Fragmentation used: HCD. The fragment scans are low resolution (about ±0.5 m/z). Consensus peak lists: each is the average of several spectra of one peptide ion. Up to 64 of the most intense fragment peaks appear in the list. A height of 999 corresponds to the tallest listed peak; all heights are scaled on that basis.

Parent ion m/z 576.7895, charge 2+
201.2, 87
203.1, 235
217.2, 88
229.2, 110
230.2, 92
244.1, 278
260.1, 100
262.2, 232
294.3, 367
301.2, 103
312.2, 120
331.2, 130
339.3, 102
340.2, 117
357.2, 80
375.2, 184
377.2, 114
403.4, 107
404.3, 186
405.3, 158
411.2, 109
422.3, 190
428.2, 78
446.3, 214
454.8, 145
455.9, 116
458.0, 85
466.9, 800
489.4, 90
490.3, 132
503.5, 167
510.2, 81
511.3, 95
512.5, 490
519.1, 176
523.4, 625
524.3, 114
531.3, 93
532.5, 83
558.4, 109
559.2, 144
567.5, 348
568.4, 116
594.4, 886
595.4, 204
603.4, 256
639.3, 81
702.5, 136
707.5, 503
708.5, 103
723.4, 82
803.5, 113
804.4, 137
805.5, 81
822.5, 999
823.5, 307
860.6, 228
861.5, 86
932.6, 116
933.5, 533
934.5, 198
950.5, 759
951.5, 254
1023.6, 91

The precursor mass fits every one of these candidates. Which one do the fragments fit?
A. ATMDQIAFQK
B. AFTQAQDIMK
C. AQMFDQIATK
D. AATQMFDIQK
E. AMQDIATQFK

Option E: AMQDIATQFK.

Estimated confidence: almost certain
Explained peaks: {"203.1": "b_2", "294.3": "y_2", "331.2": "b_3", "404.3": "y_3-H2O", "422.3": "y_3", "428.2": "b_4-H2O", "446.3": "b_4", "523.4": "y_4", "524.3": "y_4 iso1", "559.2": "b_5", "567.5": "p-H2O^2", "594.4": "y_5", "595.4": "y_5 iso1", "707.5": "y_6", "708.5": "y_6 iso1", "804.4": "y_7-H2O", "805.5": "y_7-H2O iso1", "822.5": "y_7", "823.5": "y_7 iso1", "932.6": "y_8-H2O", "933.5": "y_8-NH3", "934.5": "y_8-NH3 iso1", "950.5": "y_8", "951.5": "y_8 iso1"}